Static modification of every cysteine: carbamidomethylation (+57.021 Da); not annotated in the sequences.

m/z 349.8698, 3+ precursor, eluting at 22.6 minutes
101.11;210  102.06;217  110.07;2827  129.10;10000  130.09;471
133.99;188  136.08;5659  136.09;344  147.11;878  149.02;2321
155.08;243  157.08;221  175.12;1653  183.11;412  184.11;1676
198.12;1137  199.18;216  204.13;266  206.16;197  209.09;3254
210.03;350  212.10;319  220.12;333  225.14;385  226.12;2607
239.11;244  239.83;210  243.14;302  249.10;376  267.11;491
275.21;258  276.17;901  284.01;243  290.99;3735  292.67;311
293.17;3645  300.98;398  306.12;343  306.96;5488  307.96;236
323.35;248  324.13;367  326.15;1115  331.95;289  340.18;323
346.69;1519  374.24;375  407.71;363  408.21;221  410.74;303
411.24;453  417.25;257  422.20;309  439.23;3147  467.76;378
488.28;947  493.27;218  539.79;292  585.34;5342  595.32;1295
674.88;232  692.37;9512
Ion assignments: 175.12 [y1] | 276.17 [y2] | 439.23 [y3] | 220.12 [y3^2] | 595.32 [y5] | 692.37 [y6] | 346.69 [y6^2] | 410.74 [y7^2] | 467.76 [y8^2] | 422.20 [y3-NH3] | 493.27 [b5-NH3] | 101.11 [Imm-K] | 136.08 [Imm-Y]
Likeliest peptide: LNKPGVYTR
Certainty: 0.99
Mods: none; Elemental formula: C47H78N14O13; Explained intensity: 31%; Source protein: Hepatocyte growth factor activator serine protease (Hgfac, Q9R098); Location: 623-631; Measured neutral mass: 1046.588 Da; Order taken from the database: G5-V6

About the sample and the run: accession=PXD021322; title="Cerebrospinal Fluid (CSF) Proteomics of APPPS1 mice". This sample is of Mus musculus origin. The study explores proteome changes in the cerebrospinal fluid of APPPS1 transgenic mice, a model of β-amyloidosis, across age and disease. The aim is to relate cerebrospinal fluid protein changes to disease-state microglia signatures. Experimental condition: material: cerebrospinal fluid; time: adult. Digestion: trypsin. Mass spectrometer Q Exactive, fragmentation HCD.